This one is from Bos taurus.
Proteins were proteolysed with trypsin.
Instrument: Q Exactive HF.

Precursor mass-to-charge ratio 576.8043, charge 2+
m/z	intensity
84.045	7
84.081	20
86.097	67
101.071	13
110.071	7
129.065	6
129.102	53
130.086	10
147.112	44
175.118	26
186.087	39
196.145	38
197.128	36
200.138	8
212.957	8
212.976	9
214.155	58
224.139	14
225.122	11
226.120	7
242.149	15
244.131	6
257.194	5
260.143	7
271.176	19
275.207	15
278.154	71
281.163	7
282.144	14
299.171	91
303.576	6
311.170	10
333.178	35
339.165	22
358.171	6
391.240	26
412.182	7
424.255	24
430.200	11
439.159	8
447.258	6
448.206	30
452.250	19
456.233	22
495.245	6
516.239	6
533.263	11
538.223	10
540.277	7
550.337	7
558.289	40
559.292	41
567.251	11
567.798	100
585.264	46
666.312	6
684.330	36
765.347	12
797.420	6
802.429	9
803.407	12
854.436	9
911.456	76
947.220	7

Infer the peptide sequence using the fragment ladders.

Charge 2+ and m/z 576.8043 put the neutral mass of the precursor at 1151.594 Da.

y series, C-terminal residue first, counted from water plus a proton (19.018):
y1 147.112: +128.094 = K
y? 333.178: +186.066 = a gap that could be W, or A + D, or E + G
y? 448.206: +115.028 = D
y? 585.264: +137.058 = H
y? 684.330: +99.066 = V
y? 797.420: +113.090 = L/I
y? 854.436: +57.016 = G
y? 911.456: +57.020 = G
MH+ - last y ion: 241.15 = a gap that could be L/I + Q

b ladder, read from the N-terminal end, beginning with a proton (1.007):
b2 242.149: +241.142 = a gap that could be L/I + Q
b3 299.171: +57.022 = G

The steps fix [gap 241.142]GGLVHD[gap 186.066]K, where a mass stands for residues that they leave open. Read L as L or I.

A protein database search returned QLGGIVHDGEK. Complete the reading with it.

Gap 241.142 -> QL (241.143)
Gap 186.066 -> GE (186.064)
Peptide mass: 1151.593 Da (calculated).

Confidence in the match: firm
Interpreted peaks:
mz,ion
567.80,parent-H2O 2+
299.17,b3
911.46,y9
86.10,imm L/I
214.16,a2
129.10,y1-H2O
585.26,y5
147.11,y1
684.33,y6
333.18,y3
448.21,y4
456.23,y9 2+
339.17,b4-NH3
84.08,imm K-NH3
271.18,a3
452.25,b5-NH3
242.15,b2
224.14,b2-H2O
282.14,b3-NH3
101.07,a1
803.41,b8-NH3
225.12,b2-NH3
430.20,y4-H2O
567.25,y5-H2O
130.09,y1-NH3
854.44,y8
802.43,b8-H2O
439.16,internal-HDGE
84.05,imm E-H2O
550.34,b6-H2O
281.16,b3-H2O
110.07,imm H
666.31,y6-H2O
797.42,y7
495.25,b10-NH3 2+